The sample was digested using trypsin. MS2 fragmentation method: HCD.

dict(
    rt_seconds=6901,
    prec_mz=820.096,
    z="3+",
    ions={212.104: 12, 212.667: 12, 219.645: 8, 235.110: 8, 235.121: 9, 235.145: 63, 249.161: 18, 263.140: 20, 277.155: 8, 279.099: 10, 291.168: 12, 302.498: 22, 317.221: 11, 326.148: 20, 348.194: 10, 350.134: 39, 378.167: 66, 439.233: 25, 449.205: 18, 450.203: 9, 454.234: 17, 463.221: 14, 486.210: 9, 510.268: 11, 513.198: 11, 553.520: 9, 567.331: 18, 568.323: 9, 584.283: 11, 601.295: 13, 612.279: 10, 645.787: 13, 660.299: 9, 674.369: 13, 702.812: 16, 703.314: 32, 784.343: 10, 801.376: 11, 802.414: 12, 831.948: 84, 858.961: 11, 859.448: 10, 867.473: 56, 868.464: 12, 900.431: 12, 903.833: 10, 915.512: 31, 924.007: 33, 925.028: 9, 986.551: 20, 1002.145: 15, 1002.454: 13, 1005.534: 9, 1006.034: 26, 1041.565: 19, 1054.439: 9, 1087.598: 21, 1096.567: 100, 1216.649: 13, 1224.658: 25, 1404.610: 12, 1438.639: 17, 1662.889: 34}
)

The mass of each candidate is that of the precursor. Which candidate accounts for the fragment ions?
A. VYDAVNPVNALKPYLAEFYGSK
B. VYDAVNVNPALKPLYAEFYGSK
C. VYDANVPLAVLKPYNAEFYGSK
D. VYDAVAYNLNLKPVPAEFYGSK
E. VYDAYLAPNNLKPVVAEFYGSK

Candidate E, VYDAYLAPNNLKPVVAEFYGSK. The b and y ion matches total 8 for A, 8 for B, 8 for C, 8 for D and 15 for E.

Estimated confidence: 99%
Ions assigned: 291.168 is y3; 454.234 is y4; 601.295 is y5; 801.376 is y7; 900.431 is y8; 1096.567 is y10; 1224.658 is y11; 1662.889 is y15; 831.948 is y15²⁺; 867.473 is y16²⁺; 924.007 is y17²⁺; 1005.534 is y18²⁺; 263.140 is b2; 378.167 is b3; 449.205 is b4; 584.283 is y5-NH3; 784.343 is y7-NH3; 858.961 is y16-NH3²⁺; 235.145 is a2; 212.104 is internal-PN; 235.110 is internal-AY; 249.161 is internal-YL-CO; 277.155 is internal-YL; 279.099 is internal-YD; 326.148 is internal-PNN; 348.194 is internal-AYL; 350.134 is internal-YDA; 439.233 is internal-PNNL; 463.221 is internal-DAYL; 513.198 is internal-YDAY